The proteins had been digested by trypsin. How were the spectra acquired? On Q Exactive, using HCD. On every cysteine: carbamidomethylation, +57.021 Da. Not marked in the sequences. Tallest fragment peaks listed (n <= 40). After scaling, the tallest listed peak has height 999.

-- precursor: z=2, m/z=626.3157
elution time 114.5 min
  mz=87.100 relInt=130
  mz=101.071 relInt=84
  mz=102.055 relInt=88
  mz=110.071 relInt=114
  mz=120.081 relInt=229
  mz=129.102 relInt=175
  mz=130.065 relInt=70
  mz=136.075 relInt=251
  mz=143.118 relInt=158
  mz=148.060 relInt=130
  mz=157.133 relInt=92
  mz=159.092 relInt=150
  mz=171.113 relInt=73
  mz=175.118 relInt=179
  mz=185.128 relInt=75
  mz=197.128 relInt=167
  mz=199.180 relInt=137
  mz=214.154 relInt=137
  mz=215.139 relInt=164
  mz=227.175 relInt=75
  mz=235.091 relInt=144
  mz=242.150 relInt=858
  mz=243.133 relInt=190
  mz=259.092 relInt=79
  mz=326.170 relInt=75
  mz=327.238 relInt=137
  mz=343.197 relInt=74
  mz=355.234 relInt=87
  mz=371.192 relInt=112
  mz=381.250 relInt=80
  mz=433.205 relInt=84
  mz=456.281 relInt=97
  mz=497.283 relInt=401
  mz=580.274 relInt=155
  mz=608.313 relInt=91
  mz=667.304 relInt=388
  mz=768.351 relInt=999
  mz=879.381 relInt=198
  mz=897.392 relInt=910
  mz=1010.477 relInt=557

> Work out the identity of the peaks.
148.060 is y1 +E, 433.205 is y3 +RE, 580.274 is y4 +F, 667.304 is y5 +S, 768.351 is y6 +T, 897.392 is y7 +E, 1010.477 is y8 +L, 242.150 is b3 +AGI, 355.234 is b4 +L, 259.092 is y2-H2O, 879.381 is y7-H2O, 101.071 is a2, 214.154 is a3, 327.238 is a4, 143.118 is internal GI-CO, 171.113 is internal GI, 199.180 is internal IL-CO, 215.139 is internal LE-CO, 227.175 is internal IL, 243.133 is internal LE, 102.055 is imm(E), 120.081 is imm(F)

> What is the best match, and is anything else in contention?
AGILETSFREE
Probability: 99%

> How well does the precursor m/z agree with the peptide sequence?
The mass error is +2.0 ppm, as the calculated m/z is 626.3144.

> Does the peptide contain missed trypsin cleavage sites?
Count: 1. Location: after R9.